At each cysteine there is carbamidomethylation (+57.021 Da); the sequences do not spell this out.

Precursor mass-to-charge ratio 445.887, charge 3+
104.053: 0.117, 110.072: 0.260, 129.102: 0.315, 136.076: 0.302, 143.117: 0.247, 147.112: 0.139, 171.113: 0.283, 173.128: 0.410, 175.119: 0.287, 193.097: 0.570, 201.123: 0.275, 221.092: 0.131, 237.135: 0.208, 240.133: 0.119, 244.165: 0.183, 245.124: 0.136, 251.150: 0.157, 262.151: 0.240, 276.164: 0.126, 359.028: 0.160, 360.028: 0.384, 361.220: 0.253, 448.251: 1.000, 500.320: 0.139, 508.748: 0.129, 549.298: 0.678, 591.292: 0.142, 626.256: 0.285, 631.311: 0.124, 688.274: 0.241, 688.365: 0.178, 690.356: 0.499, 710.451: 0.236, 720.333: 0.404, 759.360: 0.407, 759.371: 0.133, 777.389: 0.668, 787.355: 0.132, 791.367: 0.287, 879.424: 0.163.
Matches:
  GYVHACVTSVSR [firm, 99%]
Modifications: only the fixed ones | Formula: C56H90N18O18S | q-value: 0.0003
Assigned peaks:
m/z 175.119: y1 +R
m/z 262.151: y2 +S
m/z 361.220: y3 +V
m/z 448.251: y4 +S
m/z 549.298: y5 +T
m/z 508.748: y9++
m/z 221.092: b2 +GY
m/z 787.355: b7
m/z 245.124: y2-NH3
m/z 791.367: y7-NH3
m/z 193.097: a2
m/z 759.360: a7
m/z 173.128: int(VT-CO)
m/z 201.123: int(VT)
m/z 237.135: int(VH)
m/z 110.072: imm. H
m/z 136.076: imm. Y

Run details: Species sampled: Arabidopsis thaliana. Sample details: strain: Col-0; material: root; treatment: biotin 150 µM, 1 h; extract: streptavidin pull-down of biotinylated proteins. Protein cleavage by trypsin. What were the spectra measured on? Q Exactive HF. Fragment peaks have been charge-reduced to 1+ wherever their charge could be determined.